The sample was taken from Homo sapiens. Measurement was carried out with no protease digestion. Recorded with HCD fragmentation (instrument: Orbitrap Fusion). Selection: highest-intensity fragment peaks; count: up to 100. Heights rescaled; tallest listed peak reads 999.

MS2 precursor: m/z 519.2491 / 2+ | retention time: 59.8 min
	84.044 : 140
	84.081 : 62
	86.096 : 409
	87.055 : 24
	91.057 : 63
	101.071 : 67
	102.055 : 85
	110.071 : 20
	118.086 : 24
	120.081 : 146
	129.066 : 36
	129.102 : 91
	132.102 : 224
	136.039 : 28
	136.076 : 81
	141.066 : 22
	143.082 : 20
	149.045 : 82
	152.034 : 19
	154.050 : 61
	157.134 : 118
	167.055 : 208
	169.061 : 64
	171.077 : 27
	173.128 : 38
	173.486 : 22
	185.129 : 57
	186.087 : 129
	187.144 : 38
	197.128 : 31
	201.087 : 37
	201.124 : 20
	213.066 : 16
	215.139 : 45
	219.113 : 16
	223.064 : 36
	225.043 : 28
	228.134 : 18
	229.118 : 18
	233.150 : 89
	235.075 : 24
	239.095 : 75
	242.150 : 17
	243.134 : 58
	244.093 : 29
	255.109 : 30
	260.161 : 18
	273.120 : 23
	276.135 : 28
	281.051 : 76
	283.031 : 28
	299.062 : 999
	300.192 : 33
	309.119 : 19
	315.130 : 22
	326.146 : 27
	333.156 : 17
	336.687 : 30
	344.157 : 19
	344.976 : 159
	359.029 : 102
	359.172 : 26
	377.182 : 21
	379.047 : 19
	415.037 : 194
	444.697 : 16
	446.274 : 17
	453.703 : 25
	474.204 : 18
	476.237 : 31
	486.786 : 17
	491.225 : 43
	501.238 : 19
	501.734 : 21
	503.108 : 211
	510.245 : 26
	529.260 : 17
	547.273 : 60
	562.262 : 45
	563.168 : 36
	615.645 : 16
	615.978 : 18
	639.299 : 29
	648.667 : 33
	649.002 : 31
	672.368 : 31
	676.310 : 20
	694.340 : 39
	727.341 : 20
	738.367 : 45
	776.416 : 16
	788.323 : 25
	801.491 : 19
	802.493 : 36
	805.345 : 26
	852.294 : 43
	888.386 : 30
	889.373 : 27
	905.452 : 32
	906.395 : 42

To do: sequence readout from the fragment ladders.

Precursor neutral mass is 1036.484 Da (m/z 519.2491, charge state 2+).

The y ladder begins at 19.018 (water plus a proton) and is read from the C-terminus:
y1 132.102: +113.084 = L/I
y2 233.150: +101.048 = T
y4 476.237: +243.087 = possibly D + Q, or E + N, or G + W
y5 547.273: +71.036 = A
y6 694.340: +147.067 = F
What is left from the last y ion to MH+: 343.15 = a gap of unknown composition

b ions: N-terminus first, starting mass one proton (1.007):
b2 186.087: +185.080 = possibly A + N, or G + Q
b3 273.120: +87.033 = S
b4 344.157: +71.037 = A
b5 491.225: +147.068 = F
b6 562.262: +71.037 = A
b7 676.310: +114.048 = N
b8 805.345: +129.035 = E
b9 906.395: +101.050 = T
Subtract the last b ion from the whole peptide (MH+, less water): 113.09 = L/I

Partial sequence: [gap 185.080]SAFANETL. I and L are not distinguished.

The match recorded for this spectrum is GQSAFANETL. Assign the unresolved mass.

GQ weighs 185.080, for the gap of 185.080.
Calculated mass 1036.483 Da; observed 1036.484 Da.

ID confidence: near certain
Peak labels: immonium E-H2O 84.044, immonium L/I 86.096, immonium N 87.055, immonium Q 101.071, immonium E 102.055, immonium F 120.081, y(1) 132.102, b(2)-NH3 169.061, b(2) 186.087, y(2)-H2O 215.139, y(2) 233.150, b(3)-H2O 255.109, b(3) 273.120, internal ANE 315.130, b(4)-H2O 326.146, internal FAN 333.156, b(4) 344.157, internal SAFA 377.182, b(5)-NH3 474.204, y(4) 476.237, b(5) 491.225, p-H2O(2+) 510.245, y(5)-H2O 529.260, y(5) 547.273, b(6) 562.262, b(7) 676.310, y(6) 694.340, b(8)-NH3 788.323, b(8) 805.345, b(9)-H2O 888.386, b(9)-NH3 889.373, b(9) 906.395